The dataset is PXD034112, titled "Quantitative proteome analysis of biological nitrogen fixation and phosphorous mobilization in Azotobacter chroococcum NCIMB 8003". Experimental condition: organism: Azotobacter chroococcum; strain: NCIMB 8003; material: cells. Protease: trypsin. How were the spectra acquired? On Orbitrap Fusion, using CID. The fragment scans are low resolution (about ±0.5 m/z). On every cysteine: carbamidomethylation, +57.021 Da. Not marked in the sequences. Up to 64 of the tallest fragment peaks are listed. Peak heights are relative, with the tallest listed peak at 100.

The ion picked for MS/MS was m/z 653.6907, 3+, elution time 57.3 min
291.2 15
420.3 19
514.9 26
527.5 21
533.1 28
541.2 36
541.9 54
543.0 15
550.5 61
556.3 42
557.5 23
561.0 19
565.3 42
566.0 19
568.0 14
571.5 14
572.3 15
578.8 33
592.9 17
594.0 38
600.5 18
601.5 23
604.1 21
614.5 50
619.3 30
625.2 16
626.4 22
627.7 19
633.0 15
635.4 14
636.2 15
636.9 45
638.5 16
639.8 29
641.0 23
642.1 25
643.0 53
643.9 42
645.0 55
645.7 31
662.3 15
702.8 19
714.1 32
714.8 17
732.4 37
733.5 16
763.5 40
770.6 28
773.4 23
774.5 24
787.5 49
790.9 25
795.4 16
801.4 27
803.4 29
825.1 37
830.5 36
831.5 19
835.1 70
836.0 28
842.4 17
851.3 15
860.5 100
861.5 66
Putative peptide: ARGLDIFGPTAGAAQLEGSK, probability 99%
PTMs: none; Theoretical neutral mass: 1958.0221 Da; Error: +14.3 ppm; Bonds covered: 10 of 19; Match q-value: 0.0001; Observed mass: 1958.050 Da; Order not fixed by the main ion series: A1-I6, P9-T10, A14-Q15, G18-K20
Fragment ions:
y3 291.2
y4 420.3
b10(2+) 514.9
y5 533.1
b11(2+) 550.5
y12(2+) 565.3
b12(2+) 578.8
y13(2+) 594.0
b13(2+) 614.5
b6 626.4
b15(2+) 714.1
y7 732.4
y7 M+1 733.5
b16(2+) 770.6
b7 773.4
y8 803.4
b8 830.5
b8 M+1 831.5
b17(2+) 835.1
y9 860.5
y9 M+1 861.5